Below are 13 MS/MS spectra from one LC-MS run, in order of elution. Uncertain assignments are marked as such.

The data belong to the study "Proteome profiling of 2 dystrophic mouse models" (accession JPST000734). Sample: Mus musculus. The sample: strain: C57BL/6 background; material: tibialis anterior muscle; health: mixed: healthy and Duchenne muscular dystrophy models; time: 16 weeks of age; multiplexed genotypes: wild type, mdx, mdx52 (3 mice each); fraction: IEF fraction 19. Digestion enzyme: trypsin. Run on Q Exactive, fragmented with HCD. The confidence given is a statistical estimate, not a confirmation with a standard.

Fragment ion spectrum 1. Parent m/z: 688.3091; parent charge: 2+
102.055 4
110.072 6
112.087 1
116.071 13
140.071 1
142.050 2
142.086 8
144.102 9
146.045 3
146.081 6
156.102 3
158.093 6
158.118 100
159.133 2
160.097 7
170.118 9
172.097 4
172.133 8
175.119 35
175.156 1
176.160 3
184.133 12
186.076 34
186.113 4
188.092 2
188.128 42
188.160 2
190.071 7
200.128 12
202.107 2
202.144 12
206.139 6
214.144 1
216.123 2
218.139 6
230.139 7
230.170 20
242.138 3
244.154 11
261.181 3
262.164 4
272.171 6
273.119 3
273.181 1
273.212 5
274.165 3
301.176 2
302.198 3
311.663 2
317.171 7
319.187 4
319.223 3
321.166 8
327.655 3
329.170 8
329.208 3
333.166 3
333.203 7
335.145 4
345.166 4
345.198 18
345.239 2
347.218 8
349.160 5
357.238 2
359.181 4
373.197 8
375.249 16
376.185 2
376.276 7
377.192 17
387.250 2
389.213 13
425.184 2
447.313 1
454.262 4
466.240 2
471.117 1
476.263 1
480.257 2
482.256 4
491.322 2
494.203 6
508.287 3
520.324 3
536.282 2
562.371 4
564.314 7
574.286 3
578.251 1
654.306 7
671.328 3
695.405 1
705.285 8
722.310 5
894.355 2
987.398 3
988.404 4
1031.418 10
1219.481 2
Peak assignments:
110.07  imm(H)
112.09  imm(R-17)
158.09  y1-17
175.12  y1
230.17  whole tag
273.12  y2-17
327.66  b4^2+
345.20  b1
389.21  y3
454.26  a2
482.26  b2
494.20  b6^2+
654.31  b4
705.29  y5-17
722.31  y5
894.36  y7
987.40  b6
988.40  b6 M+1
1031.42  y8
Rank 1: [+229.1629]-DHGDW[+31.9898]DVDR
Est. probability: 0.90
Monoisotopic mass: 1374.6003 Da; Error: +2.4 ppm; Observed mass: 1374.604 Da; Residues whose order the peaks leave open: G3-D4, W5-D6, V7-D8

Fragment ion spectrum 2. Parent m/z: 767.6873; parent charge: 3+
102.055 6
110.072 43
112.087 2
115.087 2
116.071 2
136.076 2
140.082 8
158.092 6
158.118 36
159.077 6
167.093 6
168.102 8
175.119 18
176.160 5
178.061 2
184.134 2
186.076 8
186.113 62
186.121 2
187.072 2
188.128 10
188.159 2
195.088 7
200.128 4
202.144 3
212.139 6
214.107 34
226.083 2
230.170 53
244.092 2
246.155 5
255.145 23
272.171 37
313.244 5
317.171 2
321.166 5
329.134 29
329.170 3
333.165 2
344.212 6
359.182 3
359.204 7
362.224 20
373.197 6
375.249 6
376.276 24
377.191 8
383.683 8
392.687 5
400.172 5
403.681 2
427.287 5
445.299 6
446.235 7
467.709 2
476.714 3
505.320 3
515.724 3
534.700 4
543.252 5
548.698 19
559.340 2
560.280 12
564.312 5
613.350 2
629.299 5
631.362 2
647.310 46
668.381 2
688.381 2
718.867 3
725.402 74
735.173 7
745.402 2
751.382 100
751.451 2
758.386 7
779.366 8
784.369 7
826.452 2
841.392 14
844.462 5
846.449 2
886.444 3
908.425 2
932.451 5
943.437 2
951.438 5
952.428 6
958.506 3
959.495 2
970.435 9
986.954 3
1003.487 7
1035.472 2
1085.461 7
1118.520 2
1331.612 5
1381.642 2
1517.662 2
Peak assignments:
102.06  imm(E)
110.07  imm(H)
112.09  imm(R-17)
158.09  y1-17
175.12  y1
230.17  whole tag
255.15  y2-17
272.17  y2
359.20  y3
383.68  y7-18^2+
392.69  y7^2+
446.24  y4
476.71  y9-18^2+
543.25  y5-17
560.28  y5
629.30  y6-18
647.31  y6
784.37  y7
826.45  b5-18
841.39  y8
844.46  b5
952.43  y9-18
958.51  b6
970.44  y9
1085.46  y10
1331.61  b9
Rank 1: [+229.1629]-IDASK[+100.0160]NEEDEGHSNSSPR
Est. probability: 0.90
Monoisotopic mass: 2300.0356 Da; Error: +2.0 ppm; Observed mass: 2300.040 Da; Residues whose order the peaks leave open: I1-K5

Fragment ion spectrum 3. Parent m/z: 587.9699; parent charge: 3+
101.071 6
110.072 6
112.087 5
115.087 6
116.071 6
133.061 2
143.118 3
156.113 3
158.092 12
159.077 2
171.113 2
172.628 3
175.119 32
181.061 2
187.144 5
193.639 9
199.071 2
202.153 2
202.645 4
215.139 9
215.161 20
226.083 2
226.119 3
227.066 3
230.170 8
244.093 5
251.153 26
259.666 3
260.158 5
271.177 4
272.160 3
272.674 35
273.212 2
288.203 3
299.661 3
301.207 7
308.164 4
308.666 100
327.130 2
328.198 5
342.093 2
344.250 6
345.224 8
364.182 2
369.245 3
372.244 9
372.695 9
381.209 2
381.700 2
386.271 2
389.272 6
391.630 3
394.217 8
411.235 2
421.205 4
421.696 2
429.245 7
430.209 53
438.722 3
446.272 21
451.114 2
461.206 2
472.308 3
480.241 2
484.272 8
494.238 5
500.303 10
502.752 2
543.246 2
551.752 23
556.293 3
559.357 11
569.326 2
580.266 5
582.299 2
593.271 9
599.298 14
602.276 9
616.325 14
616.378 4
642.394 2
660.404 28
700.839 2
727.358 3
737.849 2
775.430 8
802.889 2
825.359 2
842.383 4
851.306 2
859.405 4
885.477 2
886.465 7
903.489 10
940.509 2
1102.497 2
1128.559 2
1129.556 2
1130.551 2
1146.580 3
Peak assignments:
101.07  imm(Q)
112.09  imm(R-17)
143.12  int. GL-28
158.09  y1-17
159.08  int. TG
171.11  int. GL
175.12  y1
187.14  int. TI-28
193.64  b1^2+
215.14  int. TI
230.17  whole tag
244.09  int. DQ
251.15  b2^2+
271.18  y2-17
272.16  int. ITG
288.20  y2
299.66  b3-18^2+
308.67  b3^2+
328.20  y3-17
345.22  y3
364.18  b4-17^2+
372.70  b4^2+
386.27  b1
421.21  b5-18^2+
421.70  b5-17^2+
429.25  y4-17
430.21  b5^2+
446.27  y4
484.27  b2-17
494.24  b6^2+
551.75  b7^2+
559.36  y5
582.30  prec-17^3+
593.27  b8-18^2+
599.30  b3-17
602.28  b8^2+
616.33  b3
642.39  y6-18
660.40  y6
727.36  b4-17
737.85  b11^2+
775.43  y7
842.38  b5-17
859.41  b5
885.48  y8-18
886.47  y8-17
903.49  y8
1102.50  b7
1128.56  y10-18
1129.56  y10-17
1130.55  y10-17 M+1
1146.58  y10
Rank 1: [+229.1629]-RN[+0.9840]DQDQDTITGLR
Est. probability: 0.99
Monoisotopic mass: 1760.8856 Da; Error: +1.3 ppm; Observed mass: 1760.888 Da; Residues whose order the peaks leave open: none

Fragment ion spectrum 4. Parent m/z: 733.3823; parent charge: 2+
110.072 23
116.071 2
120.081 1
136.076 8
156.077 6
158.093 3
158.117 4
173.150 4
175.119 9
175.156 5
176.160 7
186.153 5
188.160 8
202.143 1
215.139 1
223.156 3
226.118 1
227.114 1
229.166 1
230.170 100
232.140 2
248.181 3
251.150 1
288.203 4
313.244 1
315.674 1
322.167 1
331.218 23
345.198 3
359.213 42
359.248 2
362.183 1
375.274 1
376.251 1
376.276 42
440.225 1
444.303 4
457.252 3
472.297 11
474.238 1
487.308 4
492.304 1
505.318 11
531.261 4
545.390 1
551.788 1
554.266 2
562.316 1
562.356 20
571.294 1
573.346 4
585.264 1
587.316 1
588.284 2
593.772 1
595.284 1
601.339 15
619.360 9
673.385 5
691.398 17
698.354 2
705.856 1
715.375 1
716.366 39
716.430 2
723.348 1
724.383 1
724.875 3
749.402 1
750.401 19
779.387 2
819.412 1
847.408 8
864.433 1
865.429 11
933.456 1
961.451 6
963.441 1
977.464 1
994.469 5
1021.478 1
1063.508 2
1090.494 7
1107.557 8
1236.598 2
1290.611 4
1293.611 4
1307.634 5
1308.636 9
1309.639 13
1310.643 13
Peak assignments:
230.17  whole tag
331.22  a1
359.21  b1
359.25  y1-17
376.28  y1
444.30  a2
472.30  b2
487.31  y2-18
505.32  y2
573.35  a3
601.34  b3
619.36  y3
698.35  b4-18
716.37  b4
724.38  prec-18^2+
724.88  prec-17^2+
750.40  y4
819.41  a5
847.41  b5
865.43  y5
933.46  a6
961.45  b6
994.47  y6
1090.49  b7
1107.56  y7
Rank 1: [+229.1629]-ELEDMNQ[+0.9840]K[+229.1629]
Est. probability: 0.99
Monoisotopic mass: 1464.7536 Da; Error: -2.4 ppm; Observed mass: 1464.750 Da; Residues whose order the peaks leave open: none

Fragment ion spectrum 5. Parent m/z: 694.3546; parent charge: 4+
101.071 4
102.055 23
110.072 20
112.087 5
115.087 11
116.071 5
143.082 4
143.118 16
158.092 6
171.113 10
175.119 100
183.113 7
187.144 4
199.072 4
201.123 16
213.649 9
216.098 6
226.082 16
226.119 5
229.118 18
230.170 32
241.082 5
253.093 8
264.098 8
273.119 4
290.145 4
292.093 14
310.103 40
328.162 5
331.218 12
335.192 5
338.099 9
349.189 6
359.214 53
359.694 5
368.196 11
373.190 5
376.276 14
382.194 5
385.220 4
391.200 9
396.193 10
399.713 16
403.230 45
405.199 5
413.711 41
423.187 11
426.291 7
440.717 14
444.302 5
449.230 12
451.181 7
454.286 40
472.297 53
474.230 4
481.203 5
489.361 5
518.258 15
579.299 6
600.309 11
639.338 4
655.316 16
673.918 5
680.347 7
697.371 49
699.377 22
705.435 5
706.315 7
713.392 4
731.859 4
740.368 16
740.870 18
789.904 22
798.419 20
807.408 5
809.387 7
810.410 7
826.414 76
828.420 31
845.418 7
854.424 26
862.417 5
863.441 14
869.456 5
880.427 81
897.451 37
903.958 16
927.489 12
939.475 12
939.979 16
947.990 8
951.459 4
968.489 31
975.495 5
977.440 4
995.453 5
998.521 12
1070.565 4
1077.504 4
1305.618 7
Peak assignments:
101.07  imm(Q)
102.06  imm(E)
110.07  imm(H)
112.09  imm(R-17)
115.09  int. AA-28
143.08  int. AA
143.12  int. AV-28
158.09  y1-17
171.11  int. AV
175.12  y1
201.12  int. VE-28
216.10  int. SQ
226.08  int. D[-18.0106]Q
226.12  int. PQ
229.12  int. VE
230.17  whole tag
253.09  int. HD
273.12  y2-17
290.15  y2
328.16  y5^2+
331.22  a1
359.21  b1
385.22  y3-18
403.23  y3
440.72  y7^2+
444.30  a2
454.29  b2-18
472.30  b2
481.20  int. HDLD
518.26  y4
655.32  y5
680.35  b4-17
697.37  b4
706.32  int. PQHDLD
731.86  y12-17^2+
740.37  y12^2+
740.87  y12^2+ M+1
789.90  y13^2+
798.42  a5
809.39  b5-17
826.41  b5
845.42  y14-18^2+
854.42  y14^2+
862.42  y7-18
869.46  a6
880.43  y7
897.45  b6
903.96  y15^2+
939.48  y16^2+
939.98  y16^2+ M+1
947.99  b15^2+
951.46  b7-17
968.49  b7
977.44  y8-18
995.45  y8
Rank 1: [+229.1629]-EID[-18.0106]QEAAVEVSQLRDPQHDLDR
Est. probability: 0.85
Not ruled out: something unlisted (confidence 0.15)
Monoisotopic mass: 2773.3834 Da; Error: +2.1 ppm; Observed mass: 2773.389 Da; Residues whose order the peaks leave open: D3-Q4, S11-R14, P16-Q17

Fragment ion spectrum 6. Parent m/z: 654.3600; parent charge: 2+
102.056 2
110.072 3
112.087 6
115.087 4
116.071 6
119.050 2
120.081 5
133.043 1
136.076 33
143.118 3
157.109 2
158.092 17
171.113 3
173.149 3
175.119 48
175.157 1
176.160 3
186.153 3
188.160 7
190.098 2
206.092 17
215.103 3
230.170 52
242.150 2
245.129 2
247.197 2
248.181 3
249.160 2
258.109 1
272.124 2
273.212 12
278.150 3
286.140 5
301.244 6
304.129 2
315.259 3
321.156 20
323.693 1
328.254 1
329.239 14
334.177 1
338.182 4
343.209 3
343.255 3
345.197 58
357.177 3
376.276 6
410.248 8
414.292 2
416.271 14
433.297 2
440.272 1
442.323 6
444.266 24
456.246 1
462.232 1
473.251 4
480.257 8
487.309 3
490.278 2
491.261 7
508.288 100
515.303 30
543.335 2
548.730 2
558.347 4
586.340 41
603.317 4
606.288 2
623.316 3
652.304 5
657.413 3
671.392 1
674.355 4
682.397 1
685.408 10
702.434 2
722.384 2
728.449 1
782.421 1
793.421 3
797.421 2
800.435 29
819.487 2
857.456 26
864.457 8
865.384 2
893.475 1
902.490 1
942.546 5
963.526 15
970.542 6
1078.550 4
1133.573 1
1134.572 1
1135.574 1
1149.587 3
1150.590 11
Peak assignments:
112.09  imm(R-17)
136.08  imm(Y)
143.12  int. VA-28
157.11  y1-18
158.09  y1-17
171.11  int. VA
175.12  y1
215.10  int. VN[+0.9840]
230.17  whole tag
242.15  int. VAA
272.12  int. VN[+0.9840]G
286.14  int. AVN[+0.9840]
321.16  y2-17
334.18  int. GLY
338.18  y2
345.20  b1
357.18  int. AAVN[+0.9840]
416.27  a2
444.27  b2
487.31  a3
490.28  y4-18
491.26  y4-17
508.29  y4
515.30  b3
558.35  a4
586.34  b4
606.29  y5-17
623.32  y5
657.41  a5
685.41  b5
722.38  y6
782.42  b6-18
793.42  y7
800.44  b6
857.46  b7
864.46  y8
942.55  a8
963.53  y9
970.54  b8
Rank 1: [+229.1629]-DVAAVN[+0.9840]GLYR
Est. probability: 0.99
Monoisotopic mass: 1306.7084 Da; Error: -2.3 ppm; Observed mass: 1306.705 Da; Residues whose order the peaks leave open: none

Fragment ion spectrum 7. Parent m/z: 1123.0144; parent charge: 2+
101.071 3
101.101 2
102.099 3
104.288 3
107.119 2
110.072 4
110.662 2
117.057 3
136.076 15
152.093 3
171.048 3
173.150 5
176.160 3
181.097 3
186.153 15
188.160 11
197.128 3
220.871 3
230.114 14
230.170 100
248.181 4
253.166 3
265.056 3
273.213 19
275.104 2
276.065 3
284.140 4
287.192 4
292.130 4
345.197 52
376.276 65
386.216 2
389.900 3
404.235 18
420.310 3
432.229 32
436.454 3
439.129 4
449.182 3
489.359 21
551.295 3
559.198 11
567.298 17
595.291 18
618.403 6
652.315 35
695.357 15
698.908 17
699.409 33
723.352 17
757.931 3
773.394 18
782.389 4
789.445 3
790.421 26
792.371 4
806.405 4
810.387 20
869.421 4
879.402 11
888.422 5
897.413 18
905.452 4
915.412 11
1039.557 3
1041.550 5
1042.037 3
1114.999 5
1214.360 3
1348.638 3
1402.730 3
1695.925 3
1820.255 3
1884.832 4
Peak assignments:
101.07  imm(Q)
136.08  imm(Y)
230.11  y2
230.17  whole tag
276.07  int. C[+57.0215]D
284.14  int. PW
292.13  int. YQ
345.20  b1
386.22  y3
404.24  a2
432.23  b2
439.13  int. C[+57.0215]DY
559.20  int. PWC[+57.0215]D
567.30  a3
595.29  b3
652.32  b4
695.36  a5
723.35  b5
773.39  y6-17
782.39  a6
790.42  y6
792.37  b6-18
810.39  b6
869.42  a7
879.40  b7-18
888.42  y7-17
897.41  b7
905.45  y7
Rank 1: [+229.1629]-DSYGASSPWC[+57.0215]DYQLRPN
Est. probability: 0.99
Monoisotopic mass: 2244.0109 Da; Error: +1.5 ppm; Observed mass: 2244.014 Da; Residues whose order the peaks leave open: P8-C10, Y12-L14, P16-N17

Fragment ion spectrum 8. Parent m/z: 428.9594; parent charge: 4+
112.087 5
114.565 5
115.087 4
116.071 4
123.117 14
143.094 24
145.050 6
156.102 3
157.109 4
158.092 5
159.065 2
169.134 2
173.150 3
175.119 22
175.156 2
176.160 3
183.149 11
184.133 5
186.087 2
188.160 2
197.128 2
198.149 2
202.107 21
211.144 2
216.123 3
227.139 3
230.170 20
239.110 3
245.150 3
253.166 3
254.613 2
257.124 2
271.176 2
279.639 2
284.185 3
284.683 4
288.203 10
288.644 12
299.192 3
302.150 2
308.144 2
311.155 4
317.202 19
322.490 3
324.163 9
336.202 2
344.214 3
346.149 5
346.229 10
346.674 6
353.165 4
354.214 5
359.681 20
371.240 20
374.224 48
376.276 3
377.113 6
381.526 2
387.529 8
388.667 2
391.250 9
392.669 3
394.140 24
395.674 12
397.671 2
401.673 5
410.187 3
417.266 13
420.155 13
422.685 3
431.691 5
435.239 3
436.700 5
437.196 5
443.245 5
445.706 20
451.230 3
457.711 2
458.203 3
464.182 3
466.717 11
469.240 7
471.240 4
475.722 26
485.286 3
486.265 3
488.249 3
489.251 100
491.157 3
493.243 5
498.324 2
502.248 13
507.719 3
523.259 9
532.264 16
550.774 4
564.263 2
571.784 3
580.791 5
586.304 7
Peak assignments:
112.09  imm(R-17)
157.11  y1-18
158.09  y1-17
175.12  y1
230.17  whole tag
257.12  int. ANA
271.18  y2-17
288.20  y2
317.20  b1
346.23  a2
371.24  y3-64
374.22  b2
435.24  y3
471.24  b3-18
475.72  y9-64^2+
489.25  b3
507.72  y9^2+
532.26  y10-64^2+
564.26  y10^2+
586.30  b4
Rank 1: [+229.1629]-SGDPIANAVADM[+15.9949]LR with a calcium ion in place of two protons (+37.947 Da) (unlocalised)
Est. probability: 0.90
Observed mass: 1711.808 Da

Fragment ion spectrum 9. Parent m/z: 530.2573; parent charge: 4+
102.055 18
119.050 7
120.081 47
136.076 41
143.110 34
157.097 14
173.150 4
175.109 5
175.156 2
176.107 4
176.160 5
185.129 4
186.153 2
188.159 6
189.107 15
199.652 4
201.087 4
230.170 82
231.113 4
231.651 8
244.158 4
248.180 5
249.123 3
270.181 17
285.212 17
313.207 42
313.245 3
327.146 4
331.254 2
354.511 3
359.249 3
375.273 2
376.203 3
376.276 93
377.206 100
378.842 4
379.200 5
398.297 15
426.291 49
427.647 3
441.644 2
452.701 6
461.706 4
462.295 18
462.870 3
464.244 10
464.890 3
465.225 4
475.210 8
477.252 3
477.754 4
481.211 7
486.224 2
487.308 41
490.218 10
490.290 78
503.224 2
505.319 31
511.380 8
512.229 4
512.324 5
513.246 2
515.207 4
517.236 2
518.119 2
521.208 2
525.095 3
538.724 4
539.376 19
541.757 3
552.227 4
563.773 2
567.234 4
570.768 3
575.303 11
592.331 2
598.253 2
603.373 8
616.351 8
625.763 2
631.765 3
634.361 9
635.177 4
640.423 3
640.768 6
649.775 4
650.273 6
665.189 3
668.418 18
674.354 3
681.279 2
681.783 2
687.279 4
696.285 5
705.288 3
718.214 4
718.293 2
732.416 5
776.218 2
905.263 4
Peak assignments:
102.06  imm(E)
120.08  imm(F)
136.08  imm(Y)
230.17  whole tag
231.11  int. FT-18
244.16  y2-18^2+
249.12  int. FT
359.25  y1-17
376.28  y1
377.21  b1
426.29  b2-64
452.70  y5-18^2+
461.71  y5^2+
462.30  a2
487.31  y2-18
490.29  b2
503.22  y6-18^2+
505.32  y2
512.23  y6^2+
539.38  b3-64
603.37  b3
668.42  b4-64
732.42  b4
Rank 1: [+229.1629]-M[+15.9949]LLEFTDTSYEEK[+229.1629] plus a calcium ion in place of two protons (+37.947 Da), site not determined
Est. probability: 0.90
Observed mass: 2117.000 Da

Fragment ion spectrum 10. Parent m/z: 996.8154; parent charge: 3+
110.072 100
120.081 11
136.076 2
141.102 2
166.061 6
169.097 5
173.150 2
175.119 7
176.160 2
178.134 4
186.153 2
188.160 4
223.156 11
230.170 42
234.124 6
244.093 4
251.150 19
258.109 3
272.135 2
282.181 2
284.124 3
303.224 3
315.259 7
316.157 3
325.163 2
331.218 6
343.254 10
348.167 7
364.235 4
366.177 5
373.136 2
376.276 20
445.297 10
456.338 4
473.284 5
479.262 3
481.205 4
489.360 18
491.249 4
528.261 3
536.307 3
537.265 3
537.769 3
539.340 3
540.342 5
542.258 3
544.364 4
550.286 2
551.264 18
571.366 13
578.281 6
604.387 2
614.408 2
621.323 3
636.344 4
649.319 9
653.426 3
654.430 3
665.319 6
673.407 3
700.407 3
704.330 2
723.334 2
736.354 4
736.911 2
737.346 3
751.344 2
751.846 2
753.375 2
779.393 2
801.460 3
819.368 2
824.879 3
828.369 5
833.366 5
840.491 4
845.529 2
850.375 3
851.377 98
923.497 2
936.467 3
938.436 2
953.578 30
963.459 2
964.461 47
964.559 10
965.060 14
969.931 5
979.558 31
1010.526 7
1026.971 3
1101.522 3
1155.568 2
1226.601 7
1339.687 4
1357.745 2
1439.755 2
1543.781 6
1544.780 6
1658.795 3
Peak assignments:
110.07  imm(H)
120.08  imm(F)
136.08  imm(Y)
175.12  y1
223.16  int. IH-28
230.17  whole tag
251.15  int. IH
272.14  y2-17
303.22  a1
331.22  b1
364.24  int. IHI
366.18  int. DIH
473.28  y4
479.26  int. DIHI
481.21  int. HIDN[+0.9840]
491.25  b2
542.26  b8-18^2+
550.29  a3
551.26  b8^2+
578.28  b3
621.32  a4
636.34  y5
649.32  b4
665.32  b10^2+
736.35  b5
751.34  b12^2+
751.85  b12^2+ M+1
824.88  b13^2+
833.37  b6-18
851.38  b6
923.50  y8
936.47  a7
964.46  b7
1010.53  y9
1101.52  b8
1226.60  y11
1339.69  y12
1543.78  y14
1544.78  y14 M+1
1658.80  y15
Rank 1: [+229.1629]-TC[+57.0215]SASDIHIDN[+0.9840]GFLSESSSIYALNR via the M+1 peak
Est. probability: 0.90
Monoisotopic mass: 2986.4181 Da; Observed mass: 2987.424 Da (M+1 peak); Residues whose order the peaks leave open: I9-D10, S15-E16, S18-I20, A22-N24

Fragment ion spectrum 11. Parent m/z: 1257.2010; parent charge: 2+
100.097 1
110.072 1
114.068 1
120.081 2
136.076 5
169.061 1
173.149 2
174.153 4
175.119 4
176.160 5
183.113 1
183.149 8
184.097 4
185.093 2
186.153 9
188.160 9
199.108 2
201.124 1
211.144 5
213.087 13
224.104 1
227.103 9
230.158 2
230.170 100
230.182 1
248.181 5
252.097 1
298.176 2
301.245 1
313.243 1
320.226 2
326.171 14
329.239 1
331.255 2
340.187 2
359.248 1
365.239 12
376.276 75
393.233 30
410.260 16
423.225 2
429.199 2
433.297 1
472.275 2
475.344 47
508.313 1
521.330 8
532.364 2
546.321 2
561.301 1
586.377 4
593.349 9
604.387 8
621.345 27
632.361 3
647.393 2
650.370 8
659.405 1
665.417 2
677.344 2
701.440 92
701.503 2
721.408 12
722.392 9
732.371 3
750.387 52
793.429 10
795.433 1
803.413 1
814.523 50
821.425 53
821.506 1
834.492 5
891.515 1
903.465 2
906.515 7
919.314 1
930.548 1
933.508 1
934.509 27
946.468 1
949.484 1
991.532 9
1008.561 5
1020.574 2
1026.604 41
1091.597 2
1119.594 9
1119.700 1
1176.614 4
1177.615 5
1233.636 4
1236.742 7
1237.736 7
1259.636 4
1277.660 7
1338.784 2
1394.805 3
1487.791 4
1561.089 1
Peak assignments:
136.08  imm(Y)
183.15  int. PI-28
185.09  int. PD-28
199.11  int. TP
211.14  int. PI
213.09  int. PD
227.10  int. PE
230.17  whole tag
326.17  int. IPD
340.19  int. LPE
359.25  y1-17
365.24  a1
376.28  y1
393.23  b1
423.23  int. PIPD
429.20  int. K[+100.0160]EA
475.34  y2
586.38  y3-18
593.35  a2
604.39  y3
621.35  b2
701.44  y4
722.39  a3
732.37  b3-18
750.39  b3
793.43  a4
803.41  b4-18
814.52  y5
821.43  b4
906.52  a5
934.51  b5
991.53  b6
1026.60  y7
1091.60  a7
1119.59  b7
1176.61  b8
1177.62  b8 M+1
1236.74  y9
1237.74  y9 M+1
1259.64  b9-18
1277.66  b9
1394.81  y11
1487.79  b11
Rank 1: [+229.1629]-YK[+100.0160]EAIGQGTPIPDLPEVK[+229.1629]
Est. probability: 0.90
Monoisotopic mass: 2512.3831 Da; Error: +1.7 ppm; Observed mass: 2512.387 Da; Residues whose order the peaks leave open: P10-I11, P12-D13

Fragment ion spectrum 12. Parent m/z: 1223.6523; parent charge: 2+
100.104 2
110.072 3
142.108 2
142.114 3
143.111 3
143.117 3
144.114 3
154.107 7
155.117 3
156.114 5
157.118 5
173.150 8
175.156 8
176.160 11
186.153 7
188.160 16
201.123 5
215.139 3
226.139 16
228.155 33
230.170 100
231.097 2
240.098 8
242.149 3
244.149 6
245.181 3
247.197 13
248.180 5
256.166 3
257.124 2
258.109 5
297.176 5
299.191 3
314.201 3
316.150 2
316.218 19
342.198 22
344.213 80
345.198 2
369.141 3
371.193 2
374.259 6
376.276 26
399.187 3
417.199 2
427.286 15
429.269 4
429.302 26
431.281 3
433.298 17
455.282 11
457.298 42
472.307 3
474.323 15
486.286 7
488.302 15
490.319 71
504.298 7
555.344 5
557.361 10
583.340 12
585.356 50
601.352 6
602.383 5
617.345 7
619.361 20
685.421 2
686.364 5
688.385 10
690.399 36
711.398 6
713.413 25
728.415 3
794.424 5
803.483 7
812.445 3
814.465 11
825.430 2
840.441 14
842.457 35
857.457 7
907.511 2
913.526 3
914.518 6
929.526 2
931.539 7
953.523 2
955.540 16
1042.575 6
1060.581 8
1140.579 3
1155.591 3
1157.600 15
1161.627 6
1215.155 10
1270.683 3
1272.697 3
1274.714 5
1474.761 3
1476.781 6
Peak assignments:
201.12  int. IS
215.14  int. LT
230.17  whole tag
231.10  int. TE
240.10  int. EQ-18
242.15  int. LQ
258.11  int. EQ
316.15  int. ISD
316.22  a1
344.21  b1
371.19  int. EQL
376.28  y1
417.20  int. SDLT
429.30  a2
433.30  y2
457.30  b2
472.31  y3-18
490.32  y3
557.36  a3
585.36  b3
686.36  y11-18^2+
690.40  y5
728.42  b4
803.48  y6
857.46  b5
913.53  y7-18
914.52  y7-17
931.54  y7
953.52  b6-17
1042.58  y8-18
1060.58  y8
1161.63  y9
1215.16  prec-17^2+
1274.71  y10
1476.78  y12
Rank 1: [+229.1629]-NLQE[+14.0157]EISDLTEQLGE[+14.0157]GGK[+229.1629]
Est. probability: 0.85
Not ruled out: something unlisted (confidence 0.15)
Monoisotopic mass: 2445.3004 Da; Error: -4.2 ppm; Observed mass: 2445.290 Da; Residues whose order the peaks leave open: S7-D8, G14-E15

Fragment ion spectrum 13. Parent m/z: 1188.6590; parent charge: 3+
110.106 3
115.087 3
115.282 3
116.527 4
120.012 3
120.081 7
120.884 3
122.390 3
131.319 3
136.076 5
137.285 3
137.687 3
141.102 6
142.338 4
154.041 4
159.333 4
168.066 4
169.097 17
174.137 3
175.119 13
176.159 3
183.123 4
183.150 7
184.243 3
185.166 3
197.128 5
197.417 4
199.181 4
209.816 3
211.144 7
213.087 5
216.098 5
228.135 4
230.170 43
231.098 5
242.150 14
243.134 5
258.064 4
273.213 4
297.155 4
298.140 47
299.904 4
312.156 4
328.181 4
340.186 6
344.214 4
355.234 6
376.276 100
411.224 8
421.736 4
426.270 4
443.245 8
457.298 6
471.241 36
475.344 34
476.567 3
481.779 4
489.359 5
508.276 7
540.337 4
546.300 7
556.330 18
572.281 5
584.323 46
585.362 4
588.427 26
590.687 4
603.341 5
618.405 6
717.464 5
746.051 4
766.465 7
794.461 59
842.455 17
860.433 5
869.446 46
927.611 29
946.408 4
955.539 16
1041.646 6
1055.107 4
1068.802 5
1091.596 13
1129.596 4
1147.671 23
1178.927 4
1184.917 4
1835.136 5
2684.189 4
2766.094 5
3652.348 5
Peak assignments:
120.08  imm(F)
230.17  whole tag
242.15  int. LAG
298.14  int. PAE
340.19  int. PLE
355.23  int. ILAG
376.28  y1
411.22  int. LPAE
443.25  a3
471.24  b3
475.34  y2
508.28  int. PLPAE
556.33  a4
584.32  b4
588.43  y3
717.46  y4
766.47  a6
794.46  b6
927.61  y6
1041.65  y7
1091.60  b9
Rank 1: [+229.1629]-D[-18.0106]GSIPLPAEILAGGC[+57.0215]AGGSQVIFTNPLEIVK[+229.1629]
Est. probability: 0.30
Not ruled out: [+229.1629]-DGS[-18.0106]IPLPAEILAGGC[+57.0215]AGGSQVIFTNPLEIVK[+229.1629] (confidence 0.10); something unlisted (confidence 0.60)
The fragments leave the site open.
Observed mass: 3562.955 Da